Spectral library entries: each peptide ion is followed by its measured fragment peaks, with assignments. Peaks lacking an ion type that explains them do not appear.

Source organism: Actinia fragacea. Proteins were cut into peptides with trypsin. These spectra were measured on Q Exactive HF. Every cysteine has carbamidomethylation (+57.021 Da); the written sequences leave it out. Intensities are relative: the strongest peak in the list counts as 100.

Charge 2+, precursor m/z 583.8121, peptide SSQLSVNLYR
101.071 68 immonium Q
136.075 48 immonium Y
147.076 11 a2
157.060 7 b2-H2O
173.128 44 internal LS-CO
175.071 9 b2
175.118 27 y1
201.123 19 internal LS
214.154 5 internal QL-CO
216.097 9 internal SQ
228.133 6 internal NL
242.149 7 internal QL
285.119 15 b3-H2O
303.129 16 b3
338.181 13 y2
451.266 6 y3
487.774 14 y8-H2O^2
548.280 6 y4-NH3
565.307 27 y4
664.375 22 y5
751.407 100 y6
864.492 57 y7
975.524 7 y8-NH3
992.553 12 y8
ID confidence: 99%

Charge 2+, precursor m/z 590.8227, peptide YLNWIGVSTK
129.102 21 y1-H2O
130.086 11 y1-NH3
136.075 100 immonium Y
147.113 16 y1
159.091 13 immonium W
248.160 15 y2
249.159 50 a2
277.154 15 b2
335.192 8 y3
414.211 7 internal LNW
491.280 22 y5
604.365 25 y6
790.451 6 y7
904.488 31 y8
ID confidence: 99%